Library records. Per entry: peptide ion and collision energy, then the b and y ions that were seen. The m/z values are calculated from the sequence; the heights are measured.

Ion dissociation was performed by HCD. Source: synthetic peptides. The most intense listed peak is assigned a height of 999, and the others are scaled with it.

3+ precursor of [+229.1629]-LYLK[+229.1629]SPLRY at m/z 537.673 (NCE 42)
• 182.081	60 y1
• 338.182	50 y2
• 343.254	440 b1
• 451.266	20 y3
• 488.833	799 b4^2
• 496.808	40 y6^2
• 506.318	579 b2
• 532.349	999 b5^2
• 548.319	190 y4
• 553.350	330 y7^2
• 580.876	40 b6^2
• 619.402	220 b3
• 634.882	250 y8^2
• 635.351	270 y5
• 637.418	360 b7^2
• 992.609	50 y6
• 1063.692	50 b5
• 1105.693	90 y7
• 1268.756	60 y8

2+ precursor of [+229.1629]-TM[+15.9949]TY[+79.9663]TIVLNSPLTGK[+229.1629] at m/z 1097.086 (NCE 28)
• 331.218	380 b1
• 376.276	490 y1
• 433.297	689 y2
• 478.253	220 b2
• 534.345	450 y3
• 579.301	160 b3
• 744.482	999 y5
• 822.331	140 b4
• 831.514	480 y6
• 923.378	160 b5
• 945.557	649 y7
• 1036.462	380 b6
• 1058.641	709 y8
• 1135.531	500 b7
• 1157.709	460 y9
• 1248.615	260 b8
• 1270.793	150 y10
• 1362.658	210 b9
• 1371.841	120 y11
• 1449.690	160 b10

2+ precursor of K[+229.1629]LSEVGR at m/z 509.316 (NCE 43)
• 175.119	999 y1
• 232.140	70 y2
• 331.209	220 y3
• 460.251	20 y4
• 471.349	150 b2
• 547.283	60 y5
• 558.381	140 b3
• 687.424	280 b4

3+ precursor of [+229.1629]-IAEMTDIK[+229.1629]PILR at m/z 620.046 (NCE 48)
• 175.119	999 y1
• 288.203	100 y2
• 343.254	539 b1
• 401.287	40 y3
• 414.291	430 b2
• 428.303	40 y5^2
• 484.845	330 y6^2
• 498.340	480 y4
• 542.358	30 y7^2
• 543.334	729 b3
• 674.374	180 b4
• 680.899	120 b8^2
• 758.442	50 y11^2
• 775.422	60 b5
• 842.510	30 b11^2
• 855.598	60 y5
• 890.449	539 b6
• 968.682	120 y6
• 1003.533	60 b7
• 1083.709	30 y7
• 1184.756	50 y8
• 1315.797	60 y9
• 1515.877	30 y11

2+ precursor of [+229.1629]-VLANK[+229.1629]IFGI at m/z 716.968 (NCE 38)
• 329.239	889 b1
• 336.192	40 y3
• 442.323	500 b2
• 492.834	999 b5^2
• 513.360	280 b3
• 549.376	979 b6^2
• 622.910	789 b7^2
• 627.403	180 b4
• 651.421	380 b8^2
• 806.534	130 y5
• 920.577	180 y6
• 984.661	30 b5
• 991.614	340 y7
• 1097.745	30 b6
• 1104.698	470 y8

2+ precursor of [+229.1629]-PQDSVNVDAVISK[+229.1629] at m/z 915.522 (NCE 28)
• 376.276	260 y1
• 455.282	120 b2
• 463.308	500 y2
• 570.308	999 b3
• 576.392	330 y3
• 657.341	110 b4
• 675.460	90 y4
• 746.497	559 y5
• 756.409	160 b5
• 861.524	180 y6
• 870.452	150 b6
• 960.593	60 y7
• 969.520	140 b7
• 1074.636	130 y8
• 1084.547	390 b8
• 1155.584	70 b9
• 1173.704	50 y9
• 1254.653	140 b10
• 1260.736	340 y10
• 1367.737	100 b11
• 1375.763	40 y11
• 1454.769	40 b12

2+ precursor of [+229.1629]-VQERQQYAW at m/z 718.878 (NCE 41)
• 205.097	547 y1
• 276.134	262 y2
• 329.239	809 b1
• 371.724	535 b4^2
• 435.753	238 b5^2
• 457.297	939 b2
• 499.783	428 b6^2
• 581.314	309 b7^2
• 586.340	999 b3
• 616.833	119 b8^2
• 742.441	380 b4
• 851.416	440 y6
• 870.500	333 b5
• 998.558	95 b6
• 1108.517	488 y8
• 1161.621	95 b7

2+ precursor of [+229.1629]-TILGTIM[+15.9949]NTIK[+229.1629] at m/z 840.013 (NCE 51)
• 331.218	999 b1
• 376.276	320 y1
• 444.302	500 b2
• 489.360	150 y2
• 557.386	240 b3
• 590.407	40 y3
• 614.407	250 b4
• 704.450	30 y4
• 715.455	140 b5
• 828.539	30 b6

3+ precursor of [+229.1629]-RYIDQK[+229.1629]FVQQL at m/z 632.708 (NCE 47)
• 132.102	190 y1
• 193.639	210 b1^2
• 260.160	20 y2
• 275.171	80 b2^2
• 331.713	50 b3^2
• 386.271	240 b1
• 389.226	999 b4^2
• 453.256	150 b5^2
• 549.335	90 b2
• 631.885	290 b6^2
• 662.419	120 b3
• 705.419	150 b7^2
• 754.953	50 b8^2
• 777.446	599 b4
• 818.982	30 b9^2
• 905.504	170 b5
• 1234.699	20 y8

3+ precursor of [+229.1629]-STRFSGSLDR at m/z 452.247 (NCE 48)
• 175.119	999 y1
• 287.679	90 b3^2
• 290.146	90 y2
• 317.202	220 b1
• 361.213	20 b4^2
• 403.230	70 y3
• 404.729	10 b5^2
• 418.250	140 b2
• 433.240	50 b6^2
• 476.756	50 b7^2
• 490.262	70 y4
• 547.283	150 y5
• 590.812	10 b9^2
• 634.315	170 y6
• 781.384	90 y7
• 952.505	10 b7

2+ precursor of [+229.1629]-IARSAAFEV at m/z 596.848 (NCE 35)
• 118.086	100 y1
• 247.129	60 y2
• 329.216	100 b4^2
• 343.254	150 b1
• 364.734	90 b5^2
• 394.197	30 y3
• 400.253	170 b6^2
• 414.291	50 b2
• 473.787	350 b7^2
• 538.309	999 b8^2
• 570.393	30 b3
• 728.462	30 b5
• 779.405	20 y7
• 799.499	90 b6
• 850.442	140 y8
• 946.567	80 b7
• 1075.610	40 b8

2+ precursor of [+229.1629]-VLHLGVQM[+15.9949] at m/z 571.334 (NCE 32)
• 166.053	280 y1
• 294.112	280 y2
• 329.239	90 b1
• 346.736	150 b4^2
• 375.247	809 b5^2
• 393.180	30 y3
• 424.781	599 b6^2
• 442.323	250 b2
• 450.202	50 y4
• 488.811	999 b7^2
• 579.382	769 b3
• 692.466	390 b4
• 700.345	30 y6
• 749.487	559 b5
• 848.556	669 b6
• 976.614	140 b7

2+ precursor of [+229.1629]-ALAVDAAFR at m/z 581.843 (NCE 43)
• 175.119	549 y1
• 290.148	20 y5^2
• 301.207	410 b1
• 322.187	60 y2
• 393.224	60 y3
• 414.291	270 b2
• 464.262	999 y4
• 485.328	450 b3
• 579.289	60 y5
• 584.397	180 b4
• 678.357	40 y6
• 699.424	709 b5
• 749.394	110 y7
• 770.461	250 b6
• 841.498	140 b7
• 862.478	100 y8

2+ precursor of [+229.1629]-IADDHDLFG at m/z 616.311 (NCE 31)
• 223.108	20 y2
• 391.206	70 b5^2
• 448.719	999 b6^2
• 505.261	260 b7^2
• 529.318	40 b3
• 578.795	40 b8^2
• 644.345	60 b4
• 781.404	10 b5
• 896.431	20 b6